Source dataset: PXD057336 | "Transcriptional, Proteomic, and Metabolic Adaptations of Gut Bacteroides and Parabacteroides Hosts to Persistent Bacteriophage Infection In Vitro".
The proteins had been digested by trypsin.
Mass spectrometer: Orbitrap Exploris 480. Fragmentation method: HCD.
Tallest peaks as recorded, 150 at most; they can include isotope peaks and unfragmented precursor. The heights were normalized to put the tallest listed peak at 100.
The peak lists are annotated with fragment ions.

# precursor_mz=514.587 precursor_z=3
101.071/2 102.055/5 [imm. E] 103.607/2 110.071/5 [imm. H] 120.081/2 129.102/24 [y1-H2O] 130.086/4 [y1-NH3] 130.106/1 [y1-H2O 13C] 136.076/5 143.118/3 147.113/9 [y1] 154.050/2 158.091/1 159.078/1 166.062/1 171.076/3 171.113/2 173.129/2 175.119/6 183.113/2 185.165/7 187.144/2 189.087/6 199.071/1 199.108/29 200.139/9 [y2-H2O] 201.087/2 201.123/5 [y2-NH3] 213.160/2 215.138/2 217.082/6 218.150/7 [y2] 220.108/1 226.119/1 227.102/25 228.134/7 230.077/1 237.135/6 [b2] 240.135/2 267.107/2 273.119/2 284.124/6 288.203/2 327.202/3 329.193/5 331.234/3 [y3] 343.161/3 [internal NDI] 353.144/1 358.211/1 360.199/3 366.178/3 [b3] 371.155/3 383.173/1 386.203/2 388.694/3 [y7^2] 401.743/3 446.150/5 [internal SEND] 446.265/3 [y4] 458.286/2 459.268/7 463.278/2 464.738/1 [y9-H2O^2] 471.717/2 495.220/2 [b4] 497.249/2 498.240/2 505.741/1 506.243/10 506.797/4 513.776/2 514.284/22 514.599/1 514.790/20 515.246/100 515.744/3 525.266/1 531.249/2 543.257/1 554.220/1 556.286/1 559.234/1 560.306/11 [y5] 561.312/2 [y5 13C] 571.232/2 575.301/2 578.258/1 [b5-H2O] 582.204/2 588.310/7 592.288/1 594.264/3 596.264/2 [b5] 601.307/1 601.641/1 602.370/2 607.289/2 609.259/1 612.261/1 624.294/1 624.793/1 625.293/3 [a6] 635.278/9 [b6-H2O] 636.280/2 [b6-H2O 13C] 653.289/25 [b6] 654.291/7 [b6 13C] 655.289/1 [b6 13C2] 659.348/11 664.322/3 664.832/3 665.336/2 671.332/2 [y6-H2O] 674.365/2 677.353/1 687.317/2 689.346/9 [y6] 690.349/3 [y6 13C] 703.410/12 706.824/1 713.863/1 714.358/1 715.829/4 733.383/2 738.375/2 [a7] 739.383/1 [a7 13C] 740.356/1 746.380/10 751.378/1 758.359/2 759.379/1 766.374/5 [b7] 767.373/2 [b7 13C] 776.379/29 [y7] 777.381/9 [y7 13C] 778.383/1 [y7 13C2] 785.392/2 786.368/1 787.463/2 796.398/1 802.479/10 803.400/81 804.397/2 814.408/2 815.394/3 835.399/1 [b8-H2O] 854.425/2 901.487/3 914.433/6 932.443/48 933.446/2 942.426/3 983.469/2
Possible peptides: {"VHEETGISENDIAK": "almost certain"}
PTMs: none
Elemental formula: C64H104N18O26
Monoisotopic mass: 1540.7369 Da
Cleavages seen: 12 of 13
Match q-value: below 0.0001
Stretches of unproven order: V1-H2